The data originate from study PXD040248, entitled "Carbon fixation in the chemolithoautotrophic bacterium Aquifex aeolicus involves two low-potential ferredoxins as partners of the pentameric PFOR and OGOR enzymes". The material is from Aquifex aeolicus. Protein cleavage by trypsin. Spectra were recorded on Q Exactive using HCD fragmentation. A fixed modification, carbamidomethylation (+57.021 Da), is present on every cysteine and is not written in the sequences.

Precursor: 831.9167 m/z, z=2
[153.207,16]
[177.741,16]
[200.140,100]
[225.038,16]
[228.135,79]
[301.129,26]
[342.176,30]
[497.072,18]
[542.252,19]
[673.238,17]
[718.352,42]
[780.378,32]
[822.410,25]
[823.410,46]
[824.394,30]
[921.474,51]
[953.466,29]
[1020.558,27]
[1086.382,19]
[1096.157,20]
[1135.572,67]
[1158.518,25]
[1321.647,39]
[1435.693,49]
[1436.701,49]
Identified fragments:
822.410	y6
921.474	y7 +V
1020.558	y8 +V
1135.572	y9 +D
1321.647	y10 +W
1435.693	y11 +N
718.352	y11^2
228.135	b2 +NI
342.176	b3 +N
824.394	b7-NH3
200.140	a2
823.410	prec-NH3^2
301.129	internal NW
1436.701	y11 M+1
First choice: NINWDVVNERFEK [high]
Elemental formula: C74H111N21O23; Precursor error: +1.6 ppm; Matched intensity: 74%; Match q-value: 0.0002; Precursor neutral mass: 1661.819 Da; Order not shown by the fragments: N1-I2, N8-K13